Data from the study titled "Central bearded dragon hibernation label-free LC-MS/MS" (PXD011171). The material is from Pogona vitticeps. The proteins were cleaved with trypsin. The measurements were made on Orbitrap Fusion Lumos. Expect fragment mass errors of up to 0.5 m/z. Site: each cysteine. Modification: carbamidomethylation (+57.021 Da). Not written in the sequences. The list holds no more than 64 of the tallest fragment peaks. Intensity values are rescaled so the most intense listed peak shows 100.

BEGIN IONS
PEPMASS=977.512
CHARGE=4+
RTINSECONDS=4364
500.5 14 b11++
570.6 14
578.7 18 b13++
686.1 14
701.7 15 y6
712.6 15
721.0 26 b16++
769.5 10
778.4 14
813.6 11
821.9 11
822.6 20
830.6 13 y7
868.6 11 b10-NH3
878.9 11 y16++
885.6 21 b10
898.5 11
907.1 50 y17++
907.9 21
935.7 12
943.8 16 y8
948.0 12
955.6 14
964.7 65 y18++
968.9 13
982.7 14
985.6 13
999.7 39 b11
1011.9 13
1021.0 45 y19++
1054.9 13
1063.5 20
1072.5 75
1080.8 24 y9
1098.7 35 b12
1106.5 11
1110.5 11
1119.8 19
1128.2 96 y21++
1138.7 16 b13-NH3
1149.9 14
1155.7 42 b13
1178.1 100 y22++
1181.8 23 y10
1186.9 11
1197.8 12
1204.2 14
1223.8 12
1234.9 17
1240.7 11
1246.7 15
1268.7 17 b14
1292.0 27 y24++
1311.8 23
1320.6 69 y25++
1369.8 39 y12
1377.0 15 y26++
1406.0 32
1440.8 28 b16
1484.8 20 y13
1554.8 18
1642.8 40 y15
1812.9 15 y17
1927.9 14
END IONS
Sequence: LSDGGKAANANVGIGDIVLTIDGISADGMTHLEAQNKIK [99%]
Modifications: none
Formula: C166H280N48O58S
Matched intensity: 62%
Source protein: PDZ and LIM domain protein 5 isoform X1 (PDLIM5, A0ABM5GK33)
Location: 33-71
Residues the ladder does not order: L1-A10, L19-T20, S25-A26, G28-M29, A34-K39